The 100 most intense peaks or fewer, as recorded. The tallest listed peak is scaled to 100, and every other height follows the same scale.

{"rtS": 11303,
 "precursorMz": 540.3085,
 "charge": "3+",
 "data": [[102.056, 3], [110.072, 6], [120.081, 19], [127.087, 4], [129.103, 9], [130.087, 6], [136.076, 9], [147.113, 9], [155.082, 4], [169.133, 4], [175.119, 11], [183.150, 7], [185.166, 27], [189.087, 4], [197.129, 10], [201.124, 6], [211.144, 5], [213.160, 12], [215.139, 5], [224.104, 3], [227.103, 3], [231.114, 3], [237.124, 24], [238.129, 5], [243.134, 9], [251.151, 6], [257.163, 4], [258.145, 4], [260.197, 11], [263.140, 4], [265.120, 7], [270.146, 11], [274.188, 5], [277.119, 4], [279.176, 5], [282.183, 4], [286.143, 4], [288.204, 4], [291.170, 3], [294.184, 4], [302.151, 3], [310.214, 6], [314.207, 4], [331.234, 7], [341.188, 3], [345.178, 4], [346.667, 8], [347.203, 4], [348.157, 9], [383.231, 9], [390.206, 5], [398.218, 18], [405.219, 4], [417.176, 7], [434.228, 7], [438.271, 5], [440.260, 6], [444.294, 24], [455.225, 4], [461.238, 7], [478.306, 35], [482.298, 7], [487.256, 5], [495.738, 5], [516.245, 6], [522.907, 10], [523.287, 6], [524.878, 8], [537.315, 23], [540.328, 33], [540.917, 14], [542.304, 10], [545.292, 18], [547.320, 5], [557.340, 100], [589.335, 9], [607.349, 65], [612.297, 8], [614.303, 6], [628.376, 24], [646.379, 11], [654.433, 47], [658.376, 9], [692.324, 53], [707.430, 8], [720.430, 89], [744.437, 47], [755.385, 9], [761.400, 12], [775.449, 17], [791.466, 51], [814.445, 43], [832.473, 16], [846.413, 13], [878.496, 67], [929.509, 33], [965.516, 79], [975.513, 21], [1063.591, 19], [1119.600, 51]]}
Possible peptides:
1. IVTSVGPSSAIEFALK [99%]
Mods: none | Calculated monoisotopic mass: 1617.8978 Da | Precursor error: +3.6 ppm | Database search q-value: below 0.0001 | Order not fixed by the main ion series: I1-V2, S4-V5, G6-P7
Interpreted peaks: {"720.430": "y6", "965.516": "y9", "878.496": "y8", "607.349": "y5", "791.466": "y7", "1119.600": "y11", "478.306": "y4", "185.166": "a2", "120.081": "immonium F", "213.160": "b2", "260.197": "y2", "243.134": "int. IE", "348.157": "int. EFA", "383.231": "b4-H2O", "147.113": "y1", "129.103": "y1-H2O", "589.335": "y5-H2O", "461.238": "int. AIEF", "482.298": "b5-H2O", "331.234": "y3", "523.287": "y10-NH3²⁺", "201.124": "int. VT", "130.087": "y1-NH3", "215.139": "int. IE-CO", "155.082": "int. GP", "345.178": "int. TSVG", "189.087": "int. TS", "127.087": "int. GP-CO", "314.207": "b3", "277.119": "int. EF", "102.056": "immonium E"}

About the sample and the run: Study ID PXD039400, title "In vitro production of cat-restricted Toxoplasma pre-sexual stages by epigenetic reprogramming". The study covers Homo sapiens and Toxoplasma gondii RH. Sample details: strain: RH AP2XII-1 mAID / AP2XI-2 mAID; material: infected human foreskin fibroblast cells; genotype: AP2XII-1 and AP2XI-2 conditional double knockdown (auxin-inducible degron); treatment: indole-3-acetic acid (AP2 depletion); time: 48 h; medium: DMEM with 10% fetal bovine serum. enzyme=trypsin. Recorded on Q Exactive HF.